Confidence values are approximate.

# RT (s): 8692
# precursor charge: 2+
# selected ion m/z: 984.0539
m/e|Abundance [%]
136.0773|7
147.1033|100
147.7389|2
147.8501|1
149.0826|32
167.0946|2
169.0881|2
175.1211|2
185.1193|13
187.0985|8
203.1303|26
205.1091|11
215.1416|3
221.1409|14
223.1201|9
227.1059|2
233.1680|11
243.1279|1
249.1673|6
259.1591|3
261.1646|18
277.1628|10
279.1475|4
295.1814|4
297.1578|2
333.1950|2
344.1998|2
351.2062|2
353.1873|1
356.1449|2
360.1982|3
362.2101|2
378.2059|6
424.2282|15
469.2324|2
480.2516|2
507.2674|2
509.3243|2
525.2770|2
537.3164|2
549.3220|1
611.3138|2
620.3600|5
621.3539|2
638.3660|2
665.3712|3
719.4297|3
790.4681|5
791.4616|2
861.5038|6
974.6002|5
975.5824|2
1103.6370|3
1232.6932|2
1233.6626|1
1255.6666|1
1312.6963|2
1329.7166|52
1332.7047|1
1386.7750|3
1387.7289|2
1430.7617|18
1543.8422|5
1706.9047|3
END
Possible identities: {"FIYITPEELAAVANFIR": "firm"}
PTMs: none
Chemical formula: C94H143N21O25
Share of listed intensity explained: 22%
Bonds covered: 13 of 16
Species: Homo sapiens
Residues the ladder does not order: F1-I2, N14-I16
Peak annotations:
  136.0773 immonium Y
  175.1211 y1
  233.1680 a2
  261.1646 b2
  360.1982 internal YIT-H2O
  378.2059 internal YIT
  424.2282 b3
  469.2324 internal PEEL
  537.3164 b4
  549.3220 y4
  611.3138 internal PEELAA
  620.3600 y5
  638.3660 b5
  665.3712 y12(2+)
  719.4297 y6
  790.4681 y7
  861.5038 y8
  974.6002 y9
  1103.6370 y10
  1232.6932 y11
  1312.6963 y12-NH3

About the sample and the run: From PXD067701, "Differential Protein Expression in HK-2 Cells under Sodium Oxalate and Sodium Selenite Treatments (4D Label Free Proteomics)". Sample origin: Homo sapiens. enzyme=trypsin. How were the spectra acquired? On Q Exactive, using HCD.